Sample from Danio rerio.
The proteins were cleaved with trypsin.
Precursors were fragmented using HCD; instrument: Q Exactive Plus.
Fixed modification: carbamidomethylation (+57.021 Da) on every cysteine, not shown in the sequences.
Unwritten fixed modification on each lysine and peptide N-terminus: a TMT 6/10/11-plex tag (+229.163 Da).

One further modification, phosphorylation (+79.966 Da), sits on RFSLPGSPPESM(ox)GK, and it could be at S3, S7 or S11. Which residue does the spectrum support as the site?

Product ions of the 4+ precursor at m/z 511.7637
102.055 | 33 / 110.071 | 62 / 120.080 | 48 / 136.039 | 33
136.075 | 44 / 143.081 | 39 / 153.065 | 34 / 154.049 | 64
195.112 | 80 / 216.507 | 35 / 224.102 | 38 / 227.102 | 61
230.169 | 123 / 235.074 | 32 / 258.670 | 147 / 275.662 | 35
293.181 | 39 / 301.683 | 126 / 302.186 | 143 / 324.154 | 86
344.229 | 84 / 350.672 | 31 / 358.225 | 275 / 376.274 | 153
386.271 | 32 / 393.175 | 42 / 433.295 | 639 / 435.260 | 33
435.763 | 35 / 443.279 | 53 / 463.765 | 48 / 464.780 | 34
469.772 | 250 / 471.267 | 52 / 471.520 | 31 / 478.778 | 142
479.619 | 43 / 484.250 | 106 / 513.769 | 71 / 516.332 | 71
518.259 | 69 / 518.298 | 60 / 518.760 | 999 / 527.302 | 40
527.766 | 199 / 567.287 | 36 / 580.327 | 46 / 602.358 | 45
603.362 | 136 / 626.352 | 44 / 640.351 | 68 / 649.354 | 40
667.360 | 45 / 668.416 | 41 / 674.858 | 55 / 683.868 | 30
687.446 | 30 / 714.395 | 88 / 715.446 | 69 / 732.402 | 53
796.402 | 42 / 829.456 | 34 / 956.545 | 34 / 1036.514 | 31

The modification is located at S3, i.e. RFS(ph)LPGSPPESM(ox)GK. The signal assigned to b3++ at 350.672 and b6++ at 484.250 is compatible with S3 and not with S7. Ion evidence (b6++ at 484.250, b7++ at 527.766 and y4 at 667.360) fits S3, not S11.

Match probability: 99%
Fragment matches: b7-H2O++ = 518.760 | y2 = 433.295 | b4-H3PO4++ = 358.225 | b7++ = 527.766 | y1 = 376.274 | b7-H3PO4++ = 478.778 | y4-CH4SO = 603.362 | b3-H3PO4++ = 301.683 | tag ion = 230.169 | b6++ = 484.250 | int PPE = 324.154 | int PP = 195.112 | y3-CH4SO = 516.332 | b4-H3PO4 = 715.446 | b10-H3PO4++ = 640.351 | int PE = 227.102 | y5-CH4SO = 732.402 | imm(F) = 120.080 | y3 = 580.327 | b3-H3PO4 = 602.358 | y4 = 667.360 | y5 = 796.402 | b8-H3PO4++ = 527.302 | y4-H2O = 649.354 | b8-H2O++ = 567.287 | b6-H3PO4++ isotope = 435.763 | b7-H3PO4 = 956.545 | y6-CH4SO = 829.456 | imm(E) = 102.055 | b6-H3PO4++ = 435.260 | int SM(ox) = 235.074 | b1 = 386.271 | b3++ = 350.672 | b7-H2O = 1036.514 | b11-H3PO4++ = 683.868